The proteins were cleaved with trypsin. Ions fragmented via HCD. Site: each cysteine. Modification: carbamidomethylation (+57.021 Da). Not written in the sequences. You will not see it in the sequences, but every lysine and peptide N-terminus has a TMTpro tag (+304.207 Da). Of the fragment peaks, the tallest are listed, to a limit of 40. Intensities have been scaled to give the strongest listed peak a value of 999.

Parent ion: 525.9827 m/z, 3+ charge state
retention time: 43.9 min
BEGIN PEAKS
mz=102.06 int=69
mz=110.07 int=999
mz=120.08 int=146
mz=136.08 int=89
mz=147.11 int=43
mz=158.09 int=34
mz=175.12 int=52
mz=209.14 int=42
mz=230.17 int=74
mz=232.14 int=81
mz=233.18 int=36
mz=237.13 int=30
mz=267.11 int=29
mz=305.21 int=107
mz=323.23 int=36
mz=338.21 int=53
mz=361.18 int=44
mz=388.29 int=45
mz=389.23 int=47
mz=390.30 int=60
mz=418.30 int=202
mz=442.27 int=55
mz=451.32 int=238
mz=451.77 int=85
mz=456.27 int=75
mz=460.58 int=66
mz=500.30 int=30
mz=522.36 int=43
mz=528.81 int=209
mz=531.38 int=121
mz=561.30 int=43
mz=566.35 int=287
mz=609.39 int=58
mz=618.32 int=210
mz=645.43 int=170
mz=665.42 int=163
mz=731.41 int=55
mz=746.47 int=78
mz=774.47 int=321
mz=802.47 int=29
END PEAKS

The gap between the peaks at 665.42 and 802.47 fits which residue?
The difference is 137.05, which corresponds to histidine (H), residue mass 137.06.

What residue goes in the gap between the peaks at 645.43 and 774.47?
Taking the difference yields 129.04, in agreement with glutamate (E), residue mass 129.04.

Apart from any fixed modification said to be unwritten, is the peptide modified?
No, none.

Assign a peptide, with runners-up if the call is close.
1. IINEHVDK, confident

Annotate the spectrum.
imm(E) at 102.06, imm(H) at 110.07, internal HV-CO at 209.14, internal HV at 237.13, internal EH at 267.11, tag ion at 305.21, a1 at 390.30, b1 at 418.30, y1 at 451.32, b5^2 at 456.27, b2 at 531.38, y2 at 566.35, b3 at 645.43, y3 at 665.42, a4 at 746.47, b4 at 774.47, y4 at 802.47

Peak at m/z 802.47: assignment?
Assignment for m/z 802.47: y4, i.e. the last 4 residues (HVDK), charge 1+.

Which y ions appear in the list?
y1, y2, y3 and y4.

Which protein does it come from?
Isoform 5 of Synaptotagmin-like protein 2 (SYTL2, Q9HCH5-7, Homo sapiens), residues 223 to 230.